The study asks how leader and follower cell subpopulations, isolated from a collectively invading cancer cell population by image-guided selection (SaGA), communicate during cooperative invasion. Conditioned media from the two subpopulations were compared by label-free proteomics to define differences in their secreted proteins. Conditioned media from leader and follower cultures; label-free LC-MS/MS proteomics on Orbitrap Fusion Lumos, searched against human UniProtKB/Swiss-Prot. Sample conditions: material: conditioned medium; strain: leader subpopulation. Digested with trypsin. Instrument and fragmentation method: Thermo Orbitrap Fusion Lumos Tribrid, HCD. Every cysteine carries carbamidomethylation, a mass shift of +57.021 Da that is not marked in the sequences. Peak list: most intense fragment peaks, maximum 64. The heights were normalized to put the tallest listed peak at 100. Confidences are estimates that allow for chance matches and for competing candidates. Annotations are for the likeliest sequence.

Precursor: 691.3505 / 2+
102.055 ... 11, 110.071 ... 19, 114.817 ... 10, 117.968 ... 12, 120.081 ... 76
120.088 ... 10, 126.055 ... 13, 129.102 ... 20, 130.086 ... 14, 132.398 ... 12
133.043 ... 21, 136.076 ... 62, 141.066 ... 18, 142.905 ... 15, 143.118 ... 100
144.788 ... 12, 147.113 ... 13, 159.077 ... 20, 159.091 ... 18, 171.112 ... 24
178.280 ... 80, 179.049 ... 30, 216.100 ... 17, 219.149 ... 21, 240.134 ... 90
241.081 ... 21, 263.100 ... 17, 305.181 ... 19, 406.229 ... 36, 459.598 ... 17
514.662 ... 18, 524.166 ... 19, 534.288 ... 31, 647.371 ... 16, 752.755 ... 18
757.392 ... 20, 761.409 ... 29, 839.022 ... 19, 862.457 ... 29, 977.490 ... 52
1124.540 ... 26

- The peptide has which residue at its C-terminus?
  The residue is lysine (K).

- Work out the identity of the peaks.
  y1: 147.11
y3: 305.18
y4: 406.23
y5: 534.29
y6: 647.37
y7: 761.41
y8: 862.46
y9: 977.49
b2: 159.08
y1-H2O: 129.10
y1-NH3: 130.09
b2-H2O: 141.07
b3-H2O: 240.13
int(TN): 216.10
int(FD): 263.10
Imm-F: 120.08

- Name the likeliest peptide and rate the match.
  GTVFDTNIQTSAK [firm]

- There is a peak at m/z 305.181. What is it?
  It is y3 at m/z 305.181: the last 3 residues (SAK), charge 1+.